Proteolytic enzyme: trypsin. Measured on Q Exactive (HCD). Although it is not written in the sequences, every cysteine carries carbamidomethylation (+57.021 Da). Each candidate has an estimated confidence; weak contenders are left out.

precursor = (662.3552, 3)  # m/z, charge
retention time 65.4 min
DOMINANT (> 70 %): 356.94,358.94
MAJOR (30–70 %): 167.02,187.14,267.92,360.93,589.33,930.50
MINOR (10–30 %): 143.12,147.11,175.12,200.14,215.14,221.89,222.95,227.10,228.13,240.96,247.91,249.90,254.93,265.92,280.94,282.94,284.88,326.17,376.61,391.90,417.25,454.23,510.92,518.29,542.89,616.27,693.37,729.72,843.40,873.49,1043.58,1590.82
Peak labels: y11+ (930.50), y7+ (589.33), b7+ (843.40), b5+ (616.27), y6+ (518.29), y12+ (1043.58), y1+ (147.11), y2-H2O+ (200.14), y5+ (417.25), y10+ (873.49), internal IGG (228.13)
Sequences that fit:
- ENFPQVQVIGGNIATGAAAK | 0.90
Mods: none | Elemental formula: C87H141N25O28 | Calculated mass: 1984.0378 Da | Mass error: +3.0 ppm | Intensity explained: 25% | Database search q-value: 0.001 | Precursor neutral mass: 1984.044 Da | Order taken from the database: E1-Q5, V6-Q7, G11-I13, G16-A19